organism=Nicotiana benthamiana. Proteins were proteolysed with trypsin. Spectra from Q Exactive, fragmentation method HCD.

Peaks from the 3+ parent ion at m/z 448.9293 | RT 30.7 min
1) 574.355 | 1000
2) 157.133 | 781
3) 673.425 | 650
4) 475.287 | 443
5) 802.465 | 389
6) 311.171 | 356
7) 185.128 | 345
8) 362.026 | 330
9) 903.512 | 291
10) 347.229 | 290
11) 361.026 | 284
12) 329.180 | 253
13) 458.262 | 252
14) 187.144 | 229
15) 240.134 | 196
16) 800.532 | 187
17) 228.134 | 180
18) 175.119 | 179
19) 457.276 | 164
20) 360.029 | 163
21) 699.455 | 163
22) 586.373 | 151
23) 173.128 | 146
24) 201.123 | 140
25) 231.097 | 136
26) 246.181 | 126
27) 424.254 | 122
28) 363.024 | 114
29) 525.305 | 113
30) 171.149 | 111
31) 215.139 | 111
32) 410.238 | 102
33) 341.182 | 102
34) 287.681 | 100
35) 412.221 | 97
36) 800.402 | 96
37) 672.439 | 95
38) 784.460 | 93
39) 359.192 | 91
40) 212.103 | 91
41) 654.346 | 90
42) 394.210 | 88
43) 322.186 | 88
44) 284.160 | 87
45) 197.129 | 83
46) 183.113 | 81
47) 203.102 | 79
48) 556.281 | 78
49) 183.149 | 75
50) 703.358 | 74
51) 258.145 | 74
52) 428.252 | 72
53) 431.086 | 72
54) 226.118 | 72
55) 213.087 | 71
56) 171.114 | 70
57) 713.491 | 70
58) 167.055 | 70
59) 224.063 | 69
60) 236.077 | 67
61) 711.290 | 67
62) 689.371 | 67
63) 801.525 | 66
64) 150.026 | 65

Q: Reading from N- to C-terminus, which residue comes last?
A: K = lysine.

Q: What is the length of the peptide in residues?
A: The peptide is 13 residues long.

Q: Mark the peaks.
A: y2 +VK = 246.181; y3 +T = 347.229; y4 +Q = 475.287; y5 +V = 574.355; y5^2 = 287.681; y6 +V = 673.425; y7 +E = 802.465; y8 +T = 903.512; b2 +AL = 185.128; b4 +GS = 329.180; y4-18 = 457.276; y4-17 = 458.262; y7-18 = 784.460; b4-18 = 311.171; b5-18 = 424.254; b6-18 = 525.305; b7-18 = 654.346; a2 = 157.133; internal-LG = 171.114; internal-SI-28 = 173.128; internal-SI-18 = 183.113; internal-IT-28 = 187.144; internal-IT-18 = 197.129; internal-SI = 201.123; internal-TE-28 = 203.102; internal-TE-18 = 213.087; internal-IT = 215.139; internal-VQ = 228.134; internal-TE = 231.097; internal-LGS-18 = 240.134; internal-LGS = 258.145; internal-GSIT = 359.192; internal-VVQT = 428.252

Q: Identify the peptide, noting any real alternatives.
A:
1) ALGSITEVVQTVK, 0.99

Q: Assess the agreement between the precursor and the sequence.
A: The calculated value is m/z 448.9293, and the resulting error is 0.0 ppm.